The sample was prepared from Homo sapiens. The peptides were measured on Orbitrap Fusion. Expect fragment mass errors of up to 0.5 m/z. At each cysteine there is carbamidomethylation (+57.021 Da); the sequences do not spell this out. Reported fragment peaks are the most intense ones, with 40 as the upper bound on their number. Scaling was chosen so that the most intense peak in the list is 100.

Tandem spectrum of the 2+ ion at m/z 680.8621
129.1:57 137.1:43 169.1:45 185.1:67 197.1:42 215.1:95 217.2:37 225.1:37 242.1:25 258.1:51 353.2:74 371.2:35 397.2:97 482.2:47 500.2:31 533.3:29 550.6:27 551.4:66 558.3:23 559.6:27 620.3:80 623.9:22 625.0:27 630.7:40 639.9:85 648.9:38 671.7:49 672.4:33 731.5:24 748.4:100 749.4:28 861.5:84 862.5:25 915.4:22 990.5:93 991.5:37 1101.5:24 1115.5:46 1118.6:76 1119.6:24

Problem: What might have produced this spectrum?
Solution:
1) EIQELQSK(+8.01)PDR(+10.01) - confident

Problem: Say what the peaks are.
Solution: 185.1 -> y1; 397.2 -> y3; 533.3 -> y4; 620.3 -> y5; 748.4 -> y6; 861.5 -> y7; 990.5 -> y8; 1118.6 -> y9; 371.2 -> b3; 500.2 -> b4; 731.5 -> y6-17; 1101.5 -> y9-17; 225.1 -> b2-18; 353.2 -> b3-18; 482.2 -> b4-18; 215.1 -> a2; 671.7 -> precursor-18^2; 749.4 -> y6+i; 862.5 -> y7+i; 991.5 -> y8+i; 1119.6 -> y9+i

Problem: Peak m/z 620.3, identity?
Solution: m/z 620.3 = y5; the last 5 residues (SKPDR), charge 1+.